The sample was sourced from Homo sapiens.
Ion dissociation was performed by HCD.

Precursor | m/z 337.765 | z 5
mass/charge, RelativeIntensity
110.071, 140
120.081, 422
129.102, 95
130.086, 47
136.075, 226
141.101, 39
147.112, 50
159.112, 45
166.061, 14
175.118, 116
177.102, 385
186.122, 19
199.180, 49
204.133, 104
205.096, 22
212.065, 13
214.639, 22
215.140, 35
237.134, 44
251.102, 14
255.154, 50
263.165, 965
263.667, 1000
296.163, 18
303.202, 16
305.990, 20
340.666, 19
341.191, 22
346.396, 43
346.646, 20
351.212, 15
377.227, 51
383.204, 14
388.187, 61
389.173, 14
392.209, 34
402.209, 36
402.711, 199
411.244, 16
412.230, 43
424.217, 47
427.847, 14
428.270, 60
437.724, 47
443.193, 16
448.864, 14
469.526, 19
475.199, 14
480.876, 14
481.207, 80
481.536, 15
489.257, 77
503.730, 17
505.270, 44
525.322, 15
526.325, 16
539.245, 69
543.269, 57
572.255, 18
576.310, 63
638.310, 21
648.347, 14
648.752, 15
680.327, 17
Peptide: LLNNSHYYHMAHGK, very strong, 99%
Mods: none | Molecular formula: C75H109N23O20S | Calculated mass: 1683.7940 Da | Residues the ladder does not order: L1-N3, N4-S5
Peak labels:
immonium H	110.071
y1-H2O	129.102
y1-NH3	130.086
immonium Y	136.075
y1	147.112
y2-H2O	186.122
a2	199.180
y2	204.133
y6 2+	340.666
y3	341.191
y4	412.230
y11 3+	448.864
y8 2+	503.730
y5	543.269
y9 2+	572.255
y6	680.327